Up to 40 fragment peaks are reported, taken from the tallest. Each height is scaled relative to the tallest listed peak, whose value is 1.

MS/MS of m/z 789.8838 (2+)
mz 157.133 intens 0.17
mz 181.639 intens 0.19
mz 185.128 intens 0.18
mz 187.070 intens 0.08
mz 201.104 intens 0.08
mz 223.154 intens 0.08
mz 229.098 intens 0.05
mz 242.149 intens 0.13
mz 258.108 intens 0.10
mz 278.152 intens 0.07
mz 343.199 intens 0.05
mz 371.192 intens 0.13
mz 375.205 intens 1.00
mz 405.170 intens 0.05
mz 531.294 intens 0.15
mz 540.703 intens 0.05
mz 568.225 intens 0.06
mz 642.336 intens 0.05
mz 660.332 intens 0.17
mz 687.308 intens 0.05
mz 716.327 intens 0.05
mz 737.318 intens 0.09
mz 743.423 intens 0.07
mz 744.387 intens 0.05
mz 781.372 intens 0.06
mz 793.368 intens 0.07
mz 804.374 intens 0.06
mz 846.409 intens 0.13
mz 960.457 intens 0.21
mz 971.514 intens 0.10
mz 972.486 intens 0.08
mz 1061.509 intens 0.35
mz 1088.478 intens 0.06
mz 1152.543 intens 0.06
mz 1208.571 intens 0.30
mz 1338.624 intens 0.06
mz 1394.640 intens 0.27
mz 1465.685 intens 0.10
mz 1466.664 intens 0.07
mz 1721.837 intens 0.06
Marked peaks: 157.133 (a2) | 185.128 (b2) | 187.070 (internal-GE) | 201.104 (internal-PM-CO) | 229.098 (internal-PM) | 242.149 (b3) | 258.108 (internal-AGE) | 278.152 (y2) | 343.199 (a4) | 371.192 (b4) | 375.205 (y3) | 531.294 (y5) | 642.336 (y6-H2O) | 660.332 (y6) | 716.327 (b7-NH3) | 781.372 (p-NH3++) | 846.409 (y7) | 960.457 (y8) | 1061.509 (y9) | 1088.478 (b10-NH3) | 1208.571 (y10) | 1394.640 (y12) | 1465.685 (y13)
Leading candidate: IAGEFTNWEGVPMK
Estimated probability: 0.99
Mods: none | Matched intensity: 76% | Source protein: ULP1-interacting protein 4 (UIP4, Q08926) | Organism: Saccharomyces cerevisiae | Observed mass: 1577.753 Da | Residues whose order the peaks leave open: G10-V11, M13-K14

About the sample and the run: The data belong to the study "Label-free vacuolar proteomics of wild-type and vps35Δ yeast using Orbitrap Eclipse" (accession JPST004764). The origin of the sample is Saccharomyces cerevisiae. Recorded for this sample: strain: BY4741; material: isolated vacuoles; genotype: vps35 deletion; time: stationary phase. Digestion of the proteins employed trypsin. Fragmentation was carried out by HCD, with Orbitrap Eclipse as the instrument.